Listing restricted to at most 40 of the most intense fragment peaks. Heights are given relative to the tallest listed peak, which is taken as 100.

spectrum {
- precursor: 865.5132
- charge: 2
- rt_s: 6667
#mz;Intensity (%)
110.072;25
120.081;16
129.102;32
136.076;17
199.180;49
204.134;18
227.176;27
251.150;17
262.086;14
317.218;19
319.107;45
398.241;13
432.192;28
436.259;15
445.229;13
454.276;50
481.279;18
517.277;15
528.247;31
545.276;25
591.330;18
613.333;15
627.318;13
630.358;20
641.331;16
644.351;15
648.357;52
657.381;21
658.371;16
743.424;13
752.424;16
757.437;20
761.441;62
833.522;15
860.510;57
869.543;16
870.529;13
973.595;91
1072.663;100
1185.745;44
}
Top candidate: LLGNM[Oxidation]IVIVLGHHLGK
Certainty: 0.99
Not ruled out: -
PTMs: oxidation on M5; Precursor error: +2.6 ppm; Bond coverage: 12 of 15; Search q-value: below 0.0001; Observed mass: 1729.012 Da
Assignments: 204.134 y2 +GK | 317.218 y3 +L | 454.276 y4 +H | 591.330 y5 +H | 648.357 y6 +G | 761.441 y7 +L | 860.510 y8 +V | 973.595 y9 +I | 1072.663 y10 +V | 1185.745 y11 +I | 752.424 y14^2 +GNM[Oxidation] | 227.176 b2 +LL | 398.241 b4 +GN | 545.276 b5 +M[Oxidation] | 757.437 b7 +IV | 129.102 y1-H2O | 481.279 b5-CH4SO | 528.247 b5-NH3 | 641.331 b6-NH3 | 630.358 b12-NH3^2 | 199.180 a2 | 517.277 a5 | 251.150 int. HL | 262.086 int. NM[Oxidation] | 319.107 int. GNM[Oxidation] | 432.192 int. LGNM[Oxidation] | 445.229 int. LGHH | 110.072 imm(H)

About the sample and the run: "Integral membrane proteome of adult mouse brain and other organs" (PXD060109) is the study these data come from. The origin of the sample is Mus musculus. Experimental condition: genotype: wild type; material: heart; extract: integral membrane fraction (carbonate-extracted); time: adult. enzyme=trypsin.